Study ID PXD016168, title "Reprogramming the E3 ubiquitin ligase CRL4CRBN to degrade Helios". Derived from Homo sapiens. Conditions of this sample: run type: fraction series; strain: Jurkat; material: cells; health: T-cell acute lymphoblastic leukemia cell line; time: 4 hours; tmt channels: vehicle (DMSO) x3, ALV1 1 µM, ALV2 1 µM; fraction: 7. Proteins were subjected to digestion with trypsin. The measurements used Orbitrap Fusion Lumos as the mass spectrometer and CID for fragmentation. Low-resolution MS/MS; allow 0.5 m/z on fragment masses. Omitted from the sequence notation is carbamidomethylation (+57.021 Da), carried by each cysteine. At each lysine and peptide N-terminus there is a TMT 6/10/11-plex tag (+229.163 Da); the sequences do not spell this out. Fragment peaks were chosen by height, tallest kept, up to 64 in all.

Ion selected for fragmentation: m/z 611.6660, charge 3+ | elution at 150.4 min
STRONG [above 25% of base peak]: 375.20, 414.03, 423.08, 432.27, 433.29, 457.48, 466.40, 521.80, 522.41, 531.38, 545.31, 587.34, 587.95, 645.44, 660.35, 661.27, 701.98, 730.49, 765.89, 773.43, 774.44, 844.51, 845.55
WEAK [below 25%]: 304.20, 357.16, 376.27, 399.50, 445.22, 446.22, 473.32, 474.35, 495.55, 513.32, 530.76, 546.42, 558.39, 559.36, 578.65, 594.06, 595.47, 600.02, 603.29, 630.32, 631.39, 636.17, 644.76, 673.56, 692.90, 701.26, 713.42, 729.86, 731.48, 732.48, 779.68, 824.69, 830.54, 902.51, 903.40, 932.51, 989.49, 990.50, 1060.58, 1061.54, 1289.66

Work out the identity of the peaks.
304.20 (y2+), 375.20 (y3+), 432.27 (y4+), 545.31 (y5+), 660.35 (y6+), 773.43 (y7+), 902.51 (y8+), 989.49 (y9+), 495.55 (y9++), 559.36 (b3+), 630.32 (b4+), 844.51 (b6+), 466.40 (b7++), 1060.58 (b8+), 530.76 (b8++), 587.34 (b9++), 644.76 (b10++), 701.26 (b11++), 729.86 (b12++), 765.89 (b13++), 357.16 (y3-H2O+), 713.42 (b5-H2O+), 457.48 (b7-H2O++), 521.80 (b8-H2O++), 531.38 (a3+), 376.27 (y3+ isotope), 433.29 (y4+ isotope), 546.42 (y5+ isotope)

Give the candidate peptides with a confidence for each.
1) ESLATLSELDLGAER	very high

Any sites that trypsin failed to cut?
Count: 0.

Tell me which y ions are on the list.
y2, y3, y4, y5, y6, y7, y8 and y9.